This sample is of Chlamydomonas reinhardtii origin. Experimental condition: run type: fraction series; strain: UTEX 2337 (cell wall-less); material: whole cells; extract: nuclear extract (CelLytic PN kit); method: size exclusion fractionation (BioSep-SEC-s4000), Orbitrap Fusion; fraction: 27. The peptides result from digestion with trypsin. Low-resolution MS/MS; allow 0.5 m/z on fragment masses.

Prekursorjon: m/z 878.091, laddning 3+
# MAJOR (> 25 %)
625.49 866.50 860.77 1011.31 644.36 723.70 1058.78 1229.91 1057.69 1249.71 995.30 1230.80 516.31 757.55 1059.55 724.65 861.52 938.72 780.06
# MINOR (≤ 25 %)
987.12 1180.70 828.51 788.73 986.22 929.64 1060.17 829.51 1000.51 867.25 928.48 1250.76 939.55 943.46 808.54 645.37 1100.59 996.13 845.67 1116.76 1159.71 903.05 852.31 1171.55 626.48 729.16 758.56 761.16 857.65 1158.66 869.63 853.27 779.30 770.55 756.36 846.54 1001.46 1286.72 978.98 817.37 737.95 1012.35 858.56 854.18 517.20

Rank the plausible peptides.
MTSGAGRPVAWDGSTTGGDALQNQVR
How sure: near certain

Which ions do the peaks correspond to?
516.31	y4
517.20	y4 iso1
644.36	y5
645.37	y5 iso1
737.95	b15(2+)
757.55	y6
788.73	b16(2+)
828.51	y7
845.67	b18(2+)
857.65	b9
903.05	b19(2+)
928.48	b10
943.46	y8
995.30	b21(2+)
1000.51	y9
1001.46	y9 iso1
1057.69	y10
1158.66	y11
1229.91	b25(2+)
1286.72	b13